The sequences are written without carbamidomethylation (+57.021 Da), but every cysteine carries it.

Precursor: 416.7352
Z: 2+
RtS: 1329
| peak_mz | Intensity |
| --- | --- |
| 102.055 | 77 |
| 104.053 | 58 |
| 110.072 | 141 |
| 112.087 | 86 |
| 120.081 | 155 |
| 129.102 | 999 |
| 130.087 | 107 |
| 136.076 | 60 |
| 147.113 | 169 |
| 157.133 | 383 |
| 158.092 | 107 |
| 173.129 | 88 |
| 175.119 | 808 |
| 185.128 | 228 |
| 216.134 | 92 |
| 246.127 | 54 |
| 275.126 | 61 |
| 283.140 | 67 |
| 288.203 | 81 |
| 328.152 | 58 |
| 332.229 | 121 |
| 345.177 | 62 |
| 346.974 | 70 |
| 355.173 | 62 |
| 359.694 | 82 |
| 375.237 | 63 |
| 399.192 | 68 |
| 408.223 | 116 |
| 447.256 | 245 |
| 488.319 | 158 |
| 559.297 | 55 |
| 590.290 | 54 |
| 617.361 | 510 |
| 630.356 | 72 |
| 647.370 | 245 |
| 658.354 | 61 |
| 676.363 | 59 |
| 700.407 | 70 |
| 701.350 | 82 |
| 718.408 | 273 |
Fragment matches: imm(R-NH3) = 112.09, y1-NH3 = 158.09, y1 = 175.12, precursor-NH3^2 = 408.22, a6 = 630.36, b6 = 658.35, y6 = 676.36
Peptide matches: {"RSDSLVR": "fairly high"}
PTMs: none; Explained intensity: 20%

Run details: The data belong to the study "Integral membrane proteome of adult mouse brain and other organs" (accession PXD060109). Sample species: Mus musculus. Conditions of this sample: genotype: wild type; material: kidney; extract: integral membrane fraction (carbonate-extracted); time: adult. Proteolysis: trypsin.